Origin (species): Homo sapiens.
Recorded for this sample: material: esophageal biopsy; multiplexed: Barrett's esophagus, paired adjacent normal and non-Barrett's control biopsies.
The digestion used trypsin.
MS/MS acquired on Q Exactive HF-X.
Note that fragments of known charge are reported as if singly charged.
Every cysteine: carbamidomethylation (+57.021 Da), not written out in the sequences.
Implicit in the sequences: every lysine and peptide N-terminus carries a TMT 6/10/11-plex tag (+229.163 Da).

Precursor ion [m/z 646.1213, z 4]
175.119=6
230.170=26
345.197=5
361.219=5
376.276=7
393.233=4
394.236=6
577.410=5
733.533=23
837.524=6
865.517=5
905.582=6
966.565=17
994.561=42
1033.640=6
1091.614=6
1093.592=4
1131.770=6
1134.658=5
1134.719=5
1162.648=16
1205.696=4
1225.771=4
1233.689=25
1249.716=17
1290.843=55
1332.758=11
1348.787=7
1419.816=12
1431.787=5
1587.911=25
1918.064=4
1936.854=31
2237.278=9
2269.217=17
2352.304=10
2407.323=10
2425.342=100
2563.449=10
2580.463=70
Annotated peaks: y1 at 376.276, y2 at 733.533, y4 at 905.582, y5 at 1033.640, y7 at 1249.716, y8 at 1348.787, y11 at 1587.911, y14 at 2237.278, b1 at 345.197, b3 at 865.517, b4 at 994.561, b5 at 1091.614, b6 at 1162.648, b7 at 1233.689, b8 at 1332.758, a3 at 837.524, a4 at 966.565, a6 at 1134.658, a7 at 1205.696, tag ion at 230.170
Sequences that fit:
- DKYEPAAVSEQGDKK (confidence 99%)
Chemical formula: C103[13C]16H193N23[15N]4O35; Precursor mass error: -0.4 ppm; Explained intensity: 42%; Backbone bonds with an ion: 11 of 14; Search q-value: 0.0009; Protein: Sodium/potassium-transporting ATPase subunit alpha-1 (ATP1A1, P05023); Residues: 8-22; Organism: Homo sapiens; Observed mass: 2580.456 Da; Stretches of unproven order: K2-Y3, S9-E10, G12-D13